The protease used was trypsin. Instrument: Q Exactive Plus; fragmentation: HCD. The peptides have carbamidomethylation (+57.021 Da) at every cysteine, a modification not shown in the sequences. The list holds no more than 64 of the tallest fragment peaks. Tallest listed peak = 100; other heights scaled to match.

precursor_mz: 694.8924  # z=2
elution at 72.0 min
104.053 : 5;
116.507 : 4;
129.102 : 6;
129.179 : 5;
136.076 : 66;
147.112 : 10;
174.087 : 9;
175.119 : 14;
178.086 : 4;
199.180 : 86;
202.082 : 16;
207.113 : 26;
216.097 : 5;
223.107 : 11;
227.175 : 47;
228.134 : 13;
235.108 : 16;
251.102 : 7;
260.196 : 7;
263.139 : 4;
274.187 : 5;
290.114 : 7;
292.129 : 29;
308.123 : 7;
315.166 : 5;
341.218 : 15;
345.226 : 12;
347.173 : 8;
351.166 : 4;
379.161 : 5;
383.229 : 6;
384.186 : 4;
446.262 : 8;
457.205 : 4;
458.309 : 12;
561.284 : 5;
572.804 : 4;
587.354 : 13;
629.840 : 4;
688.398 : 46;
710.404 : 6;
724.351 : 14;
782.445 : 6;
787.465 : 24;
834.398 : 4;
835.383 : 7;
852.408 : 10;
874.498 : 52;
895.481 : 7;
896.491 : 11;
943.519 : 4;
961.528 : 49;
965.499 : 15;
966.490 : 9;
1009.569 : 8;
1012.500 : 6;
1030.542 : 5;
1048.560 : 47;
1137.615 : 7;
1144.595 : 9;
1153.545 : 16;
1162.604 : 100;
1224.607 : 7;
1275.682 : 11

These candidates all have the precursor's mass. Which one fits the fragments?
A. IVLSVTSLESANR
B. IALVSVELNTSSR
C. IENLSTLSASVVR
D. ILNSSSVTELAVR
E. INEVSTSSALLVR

D, namely ILNSSSVTELAVR. Matched b and y fragment ions: 2 for A, 2 for B, 3 for C, 14 for D and 4 for E.

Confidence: 0.99
Interpreted peaks: y1 (175.119), y2 (274.187), y3 (345.226), y4 (458.309), y5 (587.354), y6 (688.398), y7 (787.465), y8 (874.498), y9 (961.528), y10 (1048.560), y11 (1162.604), y12 (1275.682), b2 (227.175), b3 (341.218), y9-H2O (943.519), y10-H2O (1030.542), y11-H2O (1144.595), y11-H2O²⁺ (572.804), y12-NH3²⁺ (629.840), a2 (199.180), internal-NS-CO (174.087), internal-NS (202.082), internal-LN (228.134), internal-LNS (315.166)
Another precursor seems to contribute: YAGMLQYDGELK (2+), giving y1 (147.112), b2 (235.108), y2 (260.196), b3 (292.129), y4 (446.262), y5 (561.284), y6 (724.351), y7 (852.408)